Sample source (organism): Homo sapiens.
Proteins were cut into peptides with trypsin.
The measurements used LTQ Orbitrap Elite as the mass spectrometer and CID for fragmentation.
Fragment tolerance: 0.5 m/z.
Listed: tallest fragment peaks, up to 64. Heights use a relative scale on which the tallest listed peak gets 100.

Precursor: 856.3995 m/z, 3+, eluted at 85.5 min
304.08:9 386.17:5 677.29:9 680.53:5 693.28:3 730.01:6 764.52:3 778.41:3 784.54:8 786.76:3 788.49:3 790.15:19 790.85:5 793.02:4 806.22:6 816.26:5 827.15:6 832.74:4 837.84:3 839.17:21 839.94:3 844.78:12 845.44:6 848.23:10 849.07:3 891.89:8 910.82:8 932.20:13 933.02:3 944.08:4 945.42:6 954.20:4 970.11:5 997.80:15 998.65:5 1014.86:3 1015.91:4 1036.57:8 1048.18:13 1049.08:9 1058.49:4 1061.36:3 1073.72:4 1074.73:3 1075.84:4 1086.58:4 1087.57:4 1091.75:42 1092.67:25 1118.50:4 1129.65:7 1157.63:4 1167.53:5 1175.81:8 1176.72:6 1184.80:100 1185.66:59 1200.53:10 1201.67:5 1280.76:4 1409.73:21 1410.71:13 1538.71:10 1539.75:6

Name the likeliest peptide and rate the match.
AQWSTMC[Carbamidomethyl]MLVELHTQSQDRFV
Certainty: high, 99%
Competing matches: none close

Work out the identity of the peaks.
b3 (386.17), a6 (677.29), y11²⁺ (680.53), y12²⁺ (730.01), y13²⁺ (786.76), y19³⁺ (790.15), b14²⁺ (844.78), b7-NH3 (848.23), b7-NH3 iso1 (849.07), y15²⁺ (932.20), y16²⁺ (997.80), y17²⁺ (1048.18), y18²⁺ (1091.75), y19²⁺ (1184.80)